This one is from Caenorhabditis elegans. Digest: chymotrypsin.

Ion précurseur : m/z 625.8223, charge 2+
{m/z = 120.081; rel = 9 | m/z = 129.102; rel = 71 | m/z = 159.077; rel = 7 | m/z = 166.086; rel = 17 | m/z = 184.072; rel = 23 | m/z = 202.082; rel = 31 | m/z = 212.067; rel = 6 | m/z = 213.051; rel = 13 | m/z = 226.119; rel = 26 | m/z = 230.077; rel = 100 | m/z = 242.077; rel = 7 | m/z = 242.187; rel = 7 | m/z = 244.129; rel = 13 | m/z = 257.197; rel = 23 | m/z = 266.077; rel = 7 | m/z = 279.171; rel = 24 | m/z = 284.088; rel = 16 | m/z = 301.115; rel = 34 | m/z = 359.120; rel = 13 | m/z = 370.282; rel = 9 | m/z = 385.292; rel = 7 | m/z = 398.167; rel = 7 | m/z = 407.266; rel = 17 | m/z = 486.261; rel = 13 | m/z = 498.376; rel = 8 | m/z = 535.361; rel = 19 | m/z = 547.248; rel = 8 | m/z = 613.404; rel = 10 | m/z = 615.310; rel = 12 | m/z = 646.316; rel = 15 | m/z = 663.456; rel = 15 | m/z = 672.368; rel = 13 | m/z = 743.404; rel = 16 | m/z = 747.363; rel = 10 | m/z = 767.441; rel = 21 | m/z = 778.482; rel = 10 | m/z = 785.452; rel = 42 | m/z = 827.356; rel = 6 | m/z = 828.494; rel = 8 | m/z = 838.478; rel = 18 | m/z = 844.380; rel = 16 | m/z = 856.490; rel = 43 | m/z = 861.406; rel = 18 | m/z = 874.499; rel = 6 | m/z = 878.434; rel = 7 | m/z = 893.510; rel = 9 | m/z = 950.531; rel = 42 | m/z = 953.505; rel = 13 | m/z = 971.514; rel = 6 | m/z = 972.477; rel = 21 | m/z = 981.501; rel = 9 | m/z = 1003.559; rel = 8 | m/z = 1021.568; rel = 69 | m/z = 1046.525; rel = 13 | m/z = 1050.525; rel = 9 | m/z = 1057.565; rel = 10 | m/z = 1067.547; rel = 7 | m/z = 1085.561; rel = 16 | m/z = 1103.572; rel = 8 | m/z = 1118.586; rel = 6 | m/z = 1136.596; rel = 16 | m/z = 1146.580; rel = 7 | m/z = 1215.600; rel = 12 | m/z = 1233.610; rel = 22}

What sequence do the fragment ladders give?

The precursor ion at m/z 625.8223 carries charge 2+, so its neutral mass is 1249.630 Da.

y series | from C-terminus | start H2O + H+ (19.018):
y1 166.086: +147.068 = F
y2 279.171: +113.085 = L/I
y3 407.266: +128.095 = K
y4 535.361: +128.095 = K
y5 663.456: +128.095 = K
y6 778.482: +115.026 = D
y7 893.510: +115.028 = D
y8 950.531: +57.021 = G
y9 1021.568: +71.037 = A
y10 1136.596: +115.028 = D
MH+ exceeds the last y ion by 114.04, corresponding to N

b ions in order from the N-terminus, measured from a proton (1.007):
b2 230.077: +229.070 = maybe D + N; order not shown
b3 301.115: +71.038 = A
b 844.380: +543.265 = a gap of unknown composition
b 972.477: +128.097 = K
b 1085.561: +113.084 = L/I
Going from the last b ion to the whole peptide (MH+ minus water): 147.07 = F

Match: NDAGDDKKKLF, calculated mass 1249.630 Da. The ladders do not distinguish L from I.

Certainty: 0.99
Fragment matches: 120.08 [immonium F], 166.09 [y1+], 202.08 [a2+], 212.07 [b2-H2O+], 213.05 [b2-NH3+], 230.08 [b2+], 242.19 [internal-KL], 244.13 [internal-DK], 257.20 [internal-KK], 279.17 [y2+], 284.09 [b3-NH3+], 301.12 [b3+], 359.12 [internal-DAGD], 370.28 [internal-KKL], 385.29 [internal-KKK], 407.27 [y3+], 498.38 [internal-KKKL], 535.36 [y4+], 663.46 [y5+], 778.48 [y6+], 827.36 [b8-NH3+], 844.38 [b8+], 893.51 [y7+], 950.53 [y8+], 972.48 [b9+], 1003.56 [y9-H2O+], 1021.57 [y9+], 1057.57 [a10+], 1067.55 [b10-H2O+], 1085.56 [b10+], 1118.59 [y10-H2O+], 1136.60 [y10+]